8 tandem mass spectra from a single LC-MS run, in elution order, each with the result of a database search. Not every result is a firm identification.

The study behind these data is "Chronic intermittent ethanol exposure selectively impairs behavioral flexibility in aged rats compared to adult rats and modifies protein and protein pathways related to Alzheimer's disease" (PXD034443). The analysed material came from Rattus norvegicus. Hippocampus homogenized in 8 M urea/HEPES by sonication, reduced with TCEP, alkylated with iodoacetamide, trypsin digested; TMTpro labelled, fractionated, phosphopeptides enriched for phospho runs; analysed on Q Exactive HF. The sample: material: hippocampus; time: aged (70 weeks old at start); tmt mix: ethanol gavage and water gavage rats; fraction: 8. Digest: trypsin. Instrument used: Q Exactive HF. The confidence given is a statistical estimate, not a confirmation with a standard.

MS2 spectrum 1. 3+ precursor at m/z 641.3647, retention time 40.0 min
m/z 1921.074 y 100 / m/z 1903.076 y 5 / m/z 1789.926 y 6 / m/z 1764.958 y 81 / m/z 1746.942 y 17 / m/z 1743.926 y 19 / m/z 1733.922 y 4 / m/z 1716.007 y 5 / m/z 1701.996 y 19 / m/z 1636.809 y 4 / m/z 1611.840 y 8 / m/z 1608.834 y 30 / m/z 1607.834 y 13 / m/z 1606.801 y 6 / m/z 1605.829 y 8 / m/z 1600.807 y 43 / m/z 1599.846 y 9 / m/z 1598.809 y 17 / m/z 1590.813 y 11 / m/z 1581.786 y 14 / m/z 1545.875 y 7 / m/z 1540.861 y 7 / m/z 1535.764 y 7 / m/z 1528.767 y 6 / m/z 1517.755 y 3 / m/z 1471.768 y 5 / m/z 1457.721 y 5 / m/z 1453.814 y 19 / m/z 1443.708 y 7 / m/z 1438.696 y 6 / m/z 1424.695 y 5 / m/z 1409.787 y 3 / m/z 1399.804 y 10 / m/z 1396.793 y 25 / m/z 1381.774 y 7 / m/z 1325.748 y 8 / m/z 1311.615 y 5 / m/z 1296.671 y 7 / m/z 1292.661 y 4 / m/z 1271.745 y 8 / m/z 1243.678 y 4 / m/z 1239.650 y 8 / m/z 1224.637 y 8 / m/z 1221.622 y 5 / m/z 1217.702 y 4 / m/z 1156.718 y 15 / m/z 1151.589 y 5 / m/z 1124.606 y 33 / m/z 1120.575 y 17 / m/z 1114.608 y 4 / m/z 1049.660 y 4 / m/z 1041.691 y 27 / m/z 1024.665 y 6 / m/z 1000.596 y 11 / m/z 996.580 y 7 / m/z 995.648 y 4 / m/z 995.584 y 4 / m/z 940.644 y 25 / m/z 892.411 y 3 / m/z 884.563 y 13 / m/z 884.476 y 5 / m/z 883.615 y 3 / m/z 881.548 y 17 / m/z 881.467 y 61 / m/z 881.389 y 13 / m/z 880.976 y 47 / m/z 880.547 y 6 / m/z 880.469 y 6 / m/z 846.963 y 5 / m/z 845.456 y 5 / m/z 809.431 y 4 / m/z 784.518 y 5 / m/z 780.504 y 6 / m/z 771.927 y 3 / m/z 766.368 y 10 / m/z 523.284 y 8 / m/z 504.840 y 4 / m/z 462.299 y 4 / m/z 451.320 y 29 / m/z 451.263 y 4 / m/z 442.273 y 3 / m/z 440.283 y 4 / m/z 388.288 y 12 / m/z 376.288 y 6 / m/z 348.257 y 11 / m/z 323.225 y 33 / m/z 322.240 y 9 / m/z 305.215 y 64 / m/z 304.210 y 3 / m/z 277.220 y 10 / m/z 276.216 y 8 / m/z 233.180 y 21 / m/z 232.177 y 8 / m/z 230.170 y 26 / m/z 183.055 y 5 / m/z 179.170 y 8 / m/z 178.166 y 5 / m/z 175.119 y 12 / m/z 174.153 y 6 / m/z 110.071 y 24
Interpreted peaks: 451.320 [y1 +K(tmtpro)], 883.615 [y2 +K(tmtpro)], 940.644 [y3 +G], 1041.691 [y4 +T], 1156.718 [y5 +D], 1271.745 [y6 +D], 1399.804 [y7 +Q], 523.284 [b1 +(tmtpro)-W(diox)], 766.368 [b3 +QD], 881.389 [b4 +D], 1471.768 [b7 +TGK(tmtpro)], 1024.665 [y4-NH3], 305.215 [tag ion]
Possible identities: {"(tmtpro)-W(diox)QDDTGK(tmtpro)K(tmtpro)": "40%"}

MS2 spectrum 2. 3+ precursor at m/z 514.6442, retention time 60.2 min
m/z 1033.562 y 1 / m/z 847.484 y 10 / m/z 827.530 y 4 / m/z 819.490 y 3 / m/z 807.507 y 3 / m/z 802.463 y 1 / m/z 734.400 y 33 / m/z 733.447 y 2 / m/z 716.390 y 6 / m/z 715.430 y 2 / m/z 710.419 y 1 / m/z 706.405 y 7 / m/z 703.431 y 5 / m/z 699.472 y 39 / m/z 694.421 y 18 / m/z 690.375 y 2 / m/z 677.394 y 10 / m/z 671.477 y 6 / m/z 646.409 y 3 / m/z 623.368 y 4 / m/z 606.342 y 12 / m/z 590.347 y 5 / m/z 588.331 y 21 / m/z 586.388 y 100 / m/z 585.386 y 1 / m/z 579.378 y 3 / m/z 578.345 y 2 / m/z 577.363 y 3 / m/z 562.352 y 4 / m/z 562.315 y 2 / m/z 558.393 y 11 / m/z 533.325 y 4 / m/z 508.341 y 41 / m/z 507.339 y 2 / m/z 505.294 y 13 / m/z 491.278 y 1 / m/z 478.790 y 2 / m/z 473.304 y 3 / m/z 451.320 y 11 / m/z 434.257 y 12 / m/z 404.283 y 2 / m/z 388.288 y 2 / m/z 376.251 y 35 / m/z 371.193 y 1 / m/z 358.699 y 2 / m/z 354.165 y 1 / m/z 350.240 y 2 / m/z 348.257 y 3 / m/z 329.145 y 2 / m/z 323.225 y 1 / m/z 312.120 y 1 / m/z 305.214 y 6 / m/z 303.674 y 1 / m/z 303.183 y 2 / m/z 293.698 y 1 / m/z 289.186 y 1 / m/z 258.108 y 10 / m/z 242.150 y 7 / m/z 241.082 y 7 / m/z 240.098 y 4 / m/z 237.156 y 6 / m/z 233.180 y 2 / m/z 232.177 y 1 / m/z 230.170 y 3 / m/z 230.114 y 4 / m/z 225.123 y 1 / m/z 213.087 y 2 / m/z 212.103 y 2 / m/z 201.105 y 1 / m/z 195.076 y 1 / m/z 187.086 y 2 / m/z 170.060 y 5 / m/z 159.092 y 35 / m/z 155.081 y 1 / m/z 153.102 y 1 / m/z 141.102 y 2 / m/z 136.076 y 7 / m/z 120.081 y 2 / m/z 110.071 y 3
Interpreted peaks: 451.320 [y1 +K(tmtpro)], 577.363 [y3 +GS(-h2o)], 289.186 [y3++], 434.257 [b1 +(tmtpro)-E], 491.278 [b2 +G], 590.347 [b3 +V], 703.431 [b4 +L], 562.352 [a3], 136.076 [immonium Y], 305.214 [tag ion]
Possible identities: {"(tmtpro)-EGVLYVGS(-h2o)K(tmtpro)": "20%", "(tmtpro)-EATIMIQK(tmtpro)": "15%"}
The evidence is split between these peptides.

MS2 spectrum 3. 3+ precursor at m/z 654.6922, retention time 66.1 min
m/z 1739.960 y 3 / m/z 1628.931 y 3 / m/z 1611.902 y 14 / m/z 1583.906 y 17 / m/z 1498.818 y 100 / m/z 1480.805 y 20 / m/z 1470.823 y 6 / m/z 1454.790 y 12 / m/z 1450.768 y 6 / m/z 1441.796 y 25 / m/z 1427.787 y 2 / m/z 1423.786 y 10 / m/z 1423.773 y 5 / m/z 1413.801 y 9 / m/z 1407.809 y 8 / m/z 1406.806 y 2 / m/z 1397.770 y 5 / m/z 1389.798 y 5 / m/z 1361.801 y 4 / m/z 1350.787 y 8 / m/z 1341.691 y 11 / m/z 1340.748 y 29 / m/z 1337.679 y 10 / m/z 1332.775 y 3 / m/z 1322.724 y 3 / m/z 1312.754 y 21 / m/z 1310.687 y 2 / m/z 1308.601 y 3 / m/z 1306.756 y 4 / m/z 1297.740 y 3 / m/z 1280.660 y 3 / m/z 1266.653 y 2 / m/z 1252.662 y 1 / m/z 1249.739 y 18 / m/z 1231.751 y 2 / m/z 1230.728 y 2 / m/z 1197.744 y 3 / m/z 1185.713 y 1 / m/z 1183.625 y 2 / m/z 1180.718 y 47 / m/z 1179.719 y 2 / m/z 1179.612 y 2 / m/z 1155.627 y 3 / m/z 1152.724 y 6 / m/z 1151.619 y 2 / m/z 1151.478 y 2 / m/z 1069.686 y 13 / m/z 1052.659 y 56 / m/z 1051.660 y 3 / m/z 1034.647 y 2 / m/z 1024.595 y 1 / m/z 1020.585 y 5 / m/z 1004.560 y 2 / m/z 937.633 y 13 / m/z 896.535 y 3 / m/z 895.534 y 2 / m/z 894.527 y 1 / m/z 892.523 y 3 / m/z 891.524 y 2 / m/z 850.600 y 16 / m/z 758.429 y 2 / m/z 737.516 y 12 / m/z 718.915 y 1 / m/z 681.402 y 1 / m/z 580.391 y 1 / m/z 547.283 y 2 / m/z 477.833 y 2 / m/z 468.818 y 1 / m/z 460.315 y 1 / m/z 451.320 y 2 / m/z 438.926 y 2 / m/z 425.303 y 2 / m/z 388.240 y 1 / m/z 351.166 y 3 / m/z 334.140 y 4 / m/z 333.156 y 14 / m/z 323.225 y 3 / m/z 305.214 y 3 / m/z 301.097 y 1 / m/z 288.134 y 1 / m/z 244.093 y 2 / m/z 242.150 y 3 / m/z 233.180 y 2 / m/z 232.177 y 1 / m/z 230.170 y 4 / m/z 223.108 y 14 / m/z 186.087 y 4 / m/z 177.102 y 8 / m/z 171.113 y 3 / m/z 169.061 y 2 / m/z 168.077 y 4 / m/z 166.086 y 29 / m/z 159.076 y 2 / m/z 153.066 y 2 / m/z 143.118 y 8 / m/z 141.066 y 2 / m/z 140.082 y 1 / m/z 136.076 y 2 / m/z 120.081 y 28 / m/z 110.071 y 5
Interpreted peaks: 166.086 [y1 +F], 223.108 [y2 +G], 351.166 [y3 +Q], 737.516 [b1 +(tmtpro)-K(tmtpro)], 850.600 [b2 +L], 937.633 [b3 +S], 1052.659 [b4 +D], 1180.718 [b5 +Q], 1340.748 [b6 +C(cam)], 1441.796 [b7 +T], 1498.818 [b8 +G], 1611.902 [b9 +L], 1739.960 [b10 +Q], 333.156 [y3-H2O], 334.140 [y3-NH3], 460.315 [b3-H2O++], 1034.647 [b4-H2O], 1423.786 [b7-H2O], 1480.805 [b8-H2O], 1152.724 [a5], 1312.754 [a6], 1413.801 [a7], 1470.823 [a8], 1583.906 [a9], 141.066 [int. TG-H2O], 143.118 [int. GL-CO], 159.076 [int. TG], 171.113 [int. GL], 186.087 [int. QG], 242.150 [int. LQ], 244.093 [int. DQ], 120.081 [immonium F], 305.214 [tag ion]
Possible identities: {"(tmtpro)-K(tmtpro)LSDQC(cam)TGLQGF": "99%"}
Chemical formula: C73[13C]14H142N18[15N]4O26S | Species: Rattus norvegicus

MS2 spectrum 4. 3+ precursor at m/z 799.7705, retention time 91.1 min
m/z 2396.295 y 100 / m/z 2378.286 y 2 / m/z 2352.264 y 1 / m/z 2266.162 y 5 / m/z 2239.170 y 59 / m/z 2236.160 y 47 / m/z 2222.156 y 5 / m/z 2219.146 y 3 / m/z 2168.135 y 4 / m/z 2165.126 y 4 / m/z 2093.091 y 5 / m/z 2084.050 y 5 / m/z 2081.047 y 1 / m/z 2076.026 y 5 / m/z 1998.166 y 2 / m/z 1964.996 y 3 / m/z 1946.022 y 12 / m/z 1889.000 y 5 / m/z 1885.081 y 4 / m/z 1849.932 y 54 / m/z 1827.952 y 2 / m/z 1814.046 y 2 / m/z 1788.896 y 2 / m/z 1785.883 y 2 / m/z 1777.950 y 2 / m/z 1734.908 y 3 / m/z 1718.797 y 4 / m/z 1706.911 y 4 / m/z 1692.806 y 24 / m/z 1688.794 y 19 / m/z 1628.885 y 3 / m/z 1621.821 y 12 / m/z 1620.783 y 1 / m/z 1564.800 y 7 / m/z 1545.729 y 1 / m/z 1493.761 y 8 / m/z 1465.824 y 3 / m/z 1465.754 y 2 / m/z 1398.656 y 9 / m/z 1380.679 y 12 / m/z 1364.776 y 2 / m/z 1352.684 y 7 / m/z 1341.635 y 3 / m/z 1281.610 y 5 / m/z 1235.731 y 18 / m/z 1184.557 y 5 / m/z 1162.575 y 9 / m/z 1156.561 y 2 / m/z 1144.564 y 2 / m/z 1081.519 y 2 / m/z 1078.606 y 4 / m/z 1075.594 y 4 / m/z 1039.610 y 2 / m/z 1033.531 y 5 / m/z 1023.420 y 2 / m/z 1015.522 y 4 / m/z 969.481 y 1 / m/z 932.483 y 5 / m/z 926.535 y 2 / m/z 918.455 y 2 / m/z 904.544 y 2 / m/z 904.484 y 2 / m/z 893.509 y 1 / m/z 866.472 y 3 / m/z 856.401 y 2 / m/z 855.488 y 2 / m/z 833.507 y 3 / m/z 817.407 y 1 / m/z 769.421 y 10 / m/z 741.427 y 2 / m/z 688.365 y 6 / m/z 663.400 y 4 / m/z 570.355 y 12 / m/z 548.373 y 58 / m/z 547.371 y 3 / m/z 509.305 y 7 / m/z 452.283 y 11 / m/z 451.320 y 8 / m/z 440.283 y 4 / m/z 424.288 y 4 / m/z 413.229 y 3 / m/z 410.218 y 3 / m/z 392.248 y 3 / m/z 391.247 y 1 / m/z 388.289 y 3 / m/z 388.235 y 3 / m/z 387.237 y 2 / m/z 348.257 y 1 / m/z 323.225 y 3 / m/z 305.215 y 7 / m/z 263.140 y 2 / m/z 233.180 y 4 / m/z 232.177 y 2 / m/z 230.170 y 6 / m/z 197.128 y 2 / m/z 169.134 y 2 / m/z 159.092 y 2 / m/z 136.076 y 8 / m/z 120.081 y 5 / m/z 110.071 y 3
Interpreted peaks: 451.320 [y1 +K(tmtpro)], 548.373 [y2 +P], 663.400 [y3 +D], 833.507 [y5 +GL], 904.544 [y6 +A], 1364.776 [y10], 1465.824 [y11 +T], 1628.885 [y12 +Y], 1889.000 [y14 +PY], 1946.022 [y15 +G], 452.283 [b1 +(tmtpro)-F], 509.305 [b2 +G], 769.421 [b4 +PY], 932.483 [b5 +Y], 1033.531 [b6 +T], 1184.557 [b7 +E(na)], 1281.610 [b8 +P], 1380.679 [b9 +V], 1493.761 [b10 +I], 1564.800 [b11 +A], 1621.821 [b12 +G], 1734.908 [b13 +L], 1849.932 [b14 +D], 1015.522 [b6-H2O], 424.288 [a1], 741.427 [a4], 904.484 [a5], 1156.561 [a7], 1352.684 [a9], 1706.911 [a13], 120.081 [immonium F], 136.076 [immonium Y], 305.215 [tag ion]
Possible identities: {"(tmtpro)-FGPYYTEPVIAGLDPK(tmtpro) with a sodium ion in place of a proton (+21.982 Da) (unlocalised)": "90%"}

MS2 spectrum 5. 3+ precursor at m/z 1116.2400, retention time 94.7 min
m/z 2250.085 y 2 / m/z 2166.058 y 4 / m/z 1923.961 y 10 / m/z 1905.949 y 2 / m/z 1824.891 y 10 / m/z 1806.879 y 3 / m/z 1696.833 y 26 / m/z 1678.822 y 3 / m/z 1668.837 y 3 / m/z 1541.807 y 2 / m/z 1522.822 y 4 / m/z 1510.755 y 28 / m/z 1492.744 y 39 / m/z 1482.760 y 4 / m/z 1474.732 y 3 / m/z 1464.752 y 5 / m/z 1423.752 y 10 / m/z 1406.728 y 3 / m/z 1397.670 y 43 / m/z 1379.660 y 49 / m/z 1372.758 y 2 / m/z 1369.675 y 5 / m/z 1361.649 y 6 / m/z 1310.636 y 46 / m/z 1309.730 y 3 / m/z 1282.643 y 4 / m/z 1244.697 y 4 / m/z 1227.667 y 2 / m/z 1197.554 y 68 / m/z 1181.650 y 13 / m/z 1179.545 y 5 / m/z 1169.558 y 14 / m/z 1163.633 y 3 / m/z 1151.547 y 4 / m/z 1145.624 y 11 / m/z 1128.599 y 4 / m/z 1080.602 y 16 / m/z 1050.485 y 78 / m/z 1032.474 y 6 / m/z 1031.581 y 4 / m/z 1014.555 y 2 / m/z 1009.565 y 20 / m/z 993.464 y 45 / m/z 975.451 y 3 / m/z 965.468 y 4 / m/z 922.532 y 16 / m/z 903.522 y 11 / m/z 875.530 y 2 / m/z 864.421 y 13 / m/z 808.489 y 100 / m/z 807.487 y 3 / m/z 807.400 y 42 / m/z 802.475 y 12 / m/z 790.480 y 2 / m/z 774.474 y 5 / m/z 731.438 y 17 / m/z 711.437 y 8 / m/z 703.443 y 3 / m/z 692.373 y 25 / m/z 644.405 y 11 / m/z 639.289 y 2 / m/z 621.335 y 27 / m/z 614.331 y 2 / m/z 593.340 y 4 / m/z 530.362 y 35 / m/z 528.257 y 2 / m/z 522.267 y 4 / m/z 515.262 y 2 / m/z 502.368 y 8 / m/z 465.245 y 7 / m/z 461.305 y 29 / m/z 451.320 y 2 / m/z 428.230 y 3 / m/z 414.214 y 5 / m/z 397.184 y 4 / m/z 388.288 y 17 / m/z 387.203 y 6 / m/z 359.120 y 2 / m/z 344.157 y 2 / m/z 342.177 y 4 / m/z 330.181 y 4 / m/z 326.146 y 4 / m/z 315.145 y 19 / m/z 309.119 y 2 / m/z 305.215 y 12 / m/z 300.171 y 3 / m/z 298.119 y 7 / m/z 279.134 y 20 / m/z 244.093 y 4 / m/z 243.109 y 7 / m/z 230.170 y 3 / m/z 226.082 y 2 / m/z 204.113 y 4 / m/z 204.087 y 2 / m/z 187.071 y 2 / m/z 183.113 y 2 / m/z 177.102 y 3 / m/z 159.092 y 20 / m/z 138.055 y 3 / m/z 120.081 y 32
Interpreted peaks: 279.134 [y2 +PY], 711.437 [y3 +K(tmtpro)], 808.489 [y4 +P], 922.532 [y5 +N], 1009.565 [y6 +S], 1080.602 [y7 +A], 1181.650 [y8 +T], 1423.752 [y10 +NQ], 1522.822 [y11 +V], 465.245 [b1 +(tmtpro)-C(cam)], 522.267 [b2 +G], 621.335 [b3 +V], 692.373 [b4 +A], 807.400 [b5 +D], 864.421 [b6 +G], 993.464 [b7 +E], 1050.485 [b8 +G], 1197.554 [b9 +F], 1310.636 [b10 +L], 1397.670 [b11 +S], 1510.755 [b12 +I], 1696.833 [b13 +W], 1824.891 [b14 +Q], 1923.961 [b15 +V], 2166.058 [b17 +NQ], 790.480 [y4-H2O], 1163.633 [y8-H2O], 1406.728 [y10-NH3], 975.451 [b7-H2O], 1032.474 [b8-H2O], 1179.545 [b9-H2O], 1379.660 [b11-H2O], 1492.744 [b12-H2O], 1678.822 [b13-H2O], 1806.879 [b14-H2O], 1905.949 [b15-H2O], 2250.085 [b18-NH3], 593.340 [a3], 965.468 [a7], 1169.558 [a9], 1282.643 [a10], 1369.675 [a11], 1482.760 [a12], 1668.837 [a13], 187.071 [int. AD], 243.109 [int. NQ], 244.093 [int. ADG], 300.171 [int. IW], 315.145 [int. WQ], 326.146 [int. NQT-H2O], 342.177 [int. QVN], 344.157 [int. NQT], 359.120 [int. DGEG], 387.203 [int. SIW], 414.214 [int. WQV], 428.230 [int. IWQ], 502.368 [int. PK(tmtpro)-CO], 515.262 [int. SIWQ], 528.257 [int. WQVN], 530.362 [int. PK(tmtpro)], 644.405 [int. NPK(tmtpro)], 731.438 [int. SNPK(tmtpro)], 120.081 [immonium F], 159.092 [immonium W], 305.215 [tag ion]
Possible identities: {"(tmtpro)-C(cam)GVADGEGFLSIWQVNQTASNPK(tmtpro)PY": "99%"}
Chemical formula: C137[13C]14H230N34[15N]4O45S | Species: Rattus norvegicus

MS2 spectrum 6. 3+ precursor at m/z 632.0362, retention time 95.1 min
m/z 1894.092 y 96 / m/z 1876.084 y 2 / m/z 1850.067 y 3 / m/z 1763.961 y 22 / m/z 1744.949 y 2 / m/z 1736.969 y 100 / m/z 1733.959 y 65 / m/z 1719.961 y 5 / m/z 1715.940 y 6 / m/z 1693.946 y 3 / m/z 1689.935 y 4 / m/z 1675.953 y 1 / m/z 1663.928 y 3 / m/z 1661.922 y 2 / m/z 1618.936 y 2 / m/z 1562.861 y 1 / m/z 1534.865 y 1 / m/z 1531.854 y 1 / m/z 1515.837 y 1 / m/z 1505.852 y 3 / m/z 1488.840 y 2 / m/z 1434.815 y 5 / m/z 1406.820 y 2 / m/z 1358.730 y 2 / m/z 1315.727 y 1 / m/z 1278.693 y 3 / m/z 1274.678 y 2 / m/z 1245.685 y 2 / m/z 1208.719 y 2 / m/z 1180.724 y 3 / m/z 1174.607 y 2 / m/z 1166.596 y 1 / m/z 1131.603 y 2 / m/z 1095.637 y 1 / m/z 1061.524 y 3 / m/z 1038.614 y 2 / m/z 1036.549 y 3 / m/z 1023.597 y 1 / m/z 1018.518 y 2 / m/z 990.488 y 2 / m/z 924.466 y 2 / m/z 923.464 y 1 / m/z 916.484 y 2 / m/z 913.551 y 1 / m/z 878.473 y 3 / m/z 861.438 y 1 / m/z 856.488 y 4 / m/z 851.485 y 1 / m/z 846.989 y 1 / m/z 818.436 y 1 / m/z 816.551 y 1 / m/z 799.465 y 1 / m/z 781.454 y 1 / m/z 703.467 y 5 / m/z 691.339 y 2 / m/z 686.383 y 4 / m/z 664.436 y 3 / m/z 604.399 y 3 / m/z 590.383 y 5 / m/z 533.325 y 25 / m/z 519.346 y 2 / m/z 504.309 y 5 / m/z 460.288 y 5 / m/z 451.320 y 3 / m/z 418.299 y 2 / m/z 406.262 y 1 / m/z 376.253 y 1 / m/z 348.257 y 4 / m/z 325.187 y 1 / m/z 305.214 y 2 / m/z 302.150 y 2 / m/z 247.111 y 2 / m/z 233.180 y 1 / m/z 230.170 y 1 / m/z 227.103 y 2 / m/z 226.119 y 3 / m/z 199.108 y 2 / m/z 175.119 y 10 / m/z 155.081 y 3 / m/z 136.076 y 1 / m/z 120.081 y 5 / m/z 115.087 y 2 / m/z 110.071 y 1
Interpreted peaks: 175.119 [y1 +R], 460.288 [y4 +ALT], 686.383 [y6 +PE], 799.465 [y7 +I], 856.488 [y8 +G], 1488.840 [y14], 406.262 [b1 +(tmtpro)-T], 519.346 [b2 +I], 590.383 [b3 +A], 703.467 [b4 +I], 816.551 [b5 +I], 1038.614 [b7 +AE(na)], 1095.637 [b8 +G], 1208.719 [b9 +I], 1434.815 [b11 +PE], 1505.852 [b12 +A], 1618.936 [b13 +L], 781.454 [y7-H2O], 990.488 [y9-NH3], 1061.524 [y10-NH3], 1174.607 [y11-NH3], 1358.730 [y13-NH3], 1180.724 [a9], 1406.820 [a11], 1894.092 [parent], 305.214 [tag ion]
Possible identities: {"(tmtpro)-TIAIIAEGIPEALTR with a sodium ion in place of a proton (+21.982 Da) (unlocalised)": "40%"}

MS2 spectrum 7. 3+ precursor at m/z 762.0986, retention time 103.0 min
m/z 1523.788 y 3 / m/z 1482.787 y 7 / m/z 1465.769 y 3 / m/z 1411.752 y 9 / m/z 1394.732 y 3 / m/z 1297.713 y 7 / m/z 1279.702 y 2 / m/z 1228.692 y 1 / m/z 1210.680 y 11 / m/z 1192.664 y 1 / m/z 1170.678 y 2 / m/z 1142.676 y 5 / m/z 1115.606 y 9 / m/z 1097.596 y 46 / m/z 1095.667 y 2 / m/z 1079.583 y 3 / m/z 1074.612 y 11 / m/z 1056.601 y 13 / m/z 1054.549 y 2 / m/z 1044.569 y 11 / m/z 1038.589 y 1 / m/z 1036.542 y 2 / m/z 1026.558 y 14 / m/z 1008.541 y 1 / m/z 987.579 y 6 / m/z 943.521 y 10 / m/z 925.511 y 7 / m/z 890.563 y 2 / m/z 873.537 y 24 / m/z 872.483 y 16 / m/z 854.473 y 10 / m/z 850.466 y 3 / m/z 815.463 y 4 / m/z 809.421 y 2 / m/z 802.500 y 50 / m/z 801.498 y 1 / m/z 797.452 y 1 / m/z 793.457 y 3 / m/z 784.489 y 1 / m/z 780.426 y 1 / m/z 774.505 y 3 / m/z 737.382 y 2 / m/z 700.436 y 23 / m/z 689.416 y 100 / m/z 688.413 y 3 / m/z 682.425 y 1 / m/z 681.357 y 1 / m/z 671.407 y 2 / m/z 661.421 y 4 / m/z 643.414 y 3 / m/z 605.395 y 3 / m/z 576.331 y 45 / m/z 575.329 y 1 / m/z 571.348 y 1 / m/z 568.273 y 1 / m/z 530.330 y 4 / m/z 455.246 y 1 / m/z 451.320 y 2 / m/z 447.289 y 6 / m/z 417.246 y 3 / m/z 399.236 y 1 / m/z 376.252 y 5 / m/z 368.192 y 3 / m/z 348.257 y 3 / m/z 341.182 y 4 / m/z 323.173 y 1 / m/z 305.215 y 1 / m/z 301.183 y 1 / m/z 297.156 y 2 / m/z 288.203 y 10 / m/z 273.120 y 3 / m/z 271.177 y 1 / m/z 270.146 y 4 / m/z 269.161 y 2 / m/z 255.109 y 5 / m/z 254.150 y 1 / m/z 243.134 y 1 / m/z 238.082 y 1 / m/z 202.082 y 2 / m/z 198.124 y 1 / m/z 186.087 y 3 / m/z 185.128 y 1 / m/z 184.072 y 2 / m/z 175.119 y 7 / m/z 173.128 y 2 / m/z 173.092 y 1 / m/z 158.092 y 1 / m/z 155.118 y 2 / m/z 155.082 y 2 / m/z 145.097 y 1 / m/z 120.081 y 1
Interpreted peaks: no assignments
Possible identities: not identified

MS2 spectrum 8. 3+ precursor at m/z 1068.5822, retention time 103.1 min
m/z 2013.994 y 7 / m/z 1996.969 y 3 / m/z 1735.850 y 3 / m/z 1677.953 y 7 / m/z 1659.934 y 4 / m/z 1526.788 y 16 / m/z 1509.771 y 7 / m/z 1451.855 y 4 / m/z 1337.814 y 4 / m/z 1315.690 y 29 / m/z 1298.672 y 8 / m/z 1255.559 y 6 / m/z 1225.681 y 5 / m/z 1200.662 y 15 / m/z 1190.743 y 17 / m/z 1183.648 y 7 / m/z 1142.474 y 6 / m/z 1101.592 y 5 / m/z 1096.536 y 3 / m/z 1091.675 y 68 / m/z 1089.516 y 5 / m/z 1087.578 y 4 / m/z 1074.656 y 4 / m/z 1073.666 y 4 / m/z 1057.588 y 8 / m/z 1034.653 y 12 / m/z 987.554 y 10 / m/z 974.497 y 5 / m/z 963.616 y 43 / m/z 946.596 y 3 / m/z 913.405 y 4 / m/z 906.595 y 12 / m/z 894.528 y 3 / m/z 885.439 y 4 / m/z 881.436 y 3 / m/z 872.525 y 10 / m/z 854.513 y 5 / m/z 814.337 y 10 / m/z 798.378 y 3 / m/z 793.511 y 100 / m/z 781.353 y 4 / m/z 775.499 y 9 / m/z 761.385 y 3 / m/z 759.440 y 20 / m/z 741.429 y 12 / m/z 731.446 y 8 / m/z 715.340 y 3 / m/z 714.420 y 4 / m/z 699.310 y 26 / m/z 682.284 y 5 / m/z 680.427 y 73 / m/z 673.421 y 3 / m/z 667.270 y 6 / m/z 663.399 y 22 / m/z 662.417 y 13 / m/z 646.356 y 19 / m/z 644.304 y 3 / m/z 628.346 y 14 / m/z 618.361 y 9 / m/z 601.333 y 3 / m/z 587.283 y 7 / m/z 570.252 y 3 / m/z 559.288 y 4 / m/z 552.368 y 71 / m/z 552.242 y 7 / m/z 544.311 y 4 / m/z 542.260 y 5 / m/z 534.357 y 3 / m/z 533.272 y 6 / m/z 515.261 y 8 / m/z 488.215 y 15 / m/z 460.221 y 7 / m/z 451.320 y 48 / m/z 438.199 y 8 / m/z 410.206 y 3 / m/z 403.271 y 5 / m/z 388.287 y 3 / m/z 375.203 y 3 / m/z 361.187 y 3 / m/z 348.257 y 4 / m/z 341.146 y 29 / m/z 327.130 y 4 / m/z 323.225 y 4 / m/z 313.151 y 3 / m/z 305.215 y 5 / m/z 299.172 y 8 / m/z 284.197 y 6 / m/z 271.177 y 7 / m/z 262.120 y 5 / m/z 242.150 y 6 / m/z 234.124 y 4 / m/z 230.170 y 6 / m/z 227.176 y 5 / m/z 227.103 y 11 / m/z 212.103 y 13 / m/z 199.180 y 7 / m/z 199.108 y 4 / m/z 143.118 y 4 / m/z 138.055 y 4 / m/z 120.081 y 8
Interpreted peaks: 451.320 [y1 +K(tmtpro)], 552.368 [y2 +T], 680.427 [y3 +Q], 793.511 [y4 +I], 906.595 [y5 +I], 963.616 [y6 +G], 1034.653 [y7 +A], 1091.675 [y8 +G], 1190.743 [y9 +V], 1337.814 [y10 +F], 1451.855 [y11 +N], 1677.953 [y13 +PE], 227.176 [b2 +LL], 284.197 [b3 +G], 646.356 [b7], 759.440 [b8 +L], 872.525 [b9 +L], 987.554 [b10 +D], 1101.592 [b11 +N], 1200.662 [b12 +V], 1315.690 [b13 +D], 1526.788 [b15 +PN], 2013.994 [b19], 534.357 [y2-H2O], 662.417 [y3-H2O], 663.399 [y3-NH3], 775.499 [y4-H2O], 946.596 [y6-NH3], 1073.666 [y8-H2O], 1074.656 [y8-NH3], 1659.934 [y13-H2O], 628.346 [b7-H2O], 741.429 [b8-H2O], 854.513 [b9-H2O], 1298.672 [b13-NH3], 1509.771 [b15-NH3], 1735.850 [b17-NH3], 1996.969 [b19-NH3], 199.180 [a2], 618.361 [a7], 731.446 [a8], 199.108 [int. PE-CO], 212.103 [int. PN], 227.103 [int. PE], 234.124 [int. NF-CO], 242.150 [int. IQ], 262.120 [int. NF], 299.172 [int. GAGI], 327.130 [int. DPN], 341.146 [int. NPE], 361.187 [int. NFV], 375.203 [int. LGFG], 438.199 [int. PNPE], 488.215 [int. PENF], 552.242 [int. PNPEN], 587.283 [int. PENFV], 644.304 [int. PENFVG], 699.310 [int. PNPENF], 120.081 [immonium F], 305.215 [tag ion]
Possible identities: {"LLGFGSALLDNVDPNPENFVGAGIIQTK(tmtpro)": "99%"}
Chemical formula: C139[13C]7H232N34[15N]2O44 | Species: Rattus norvegicus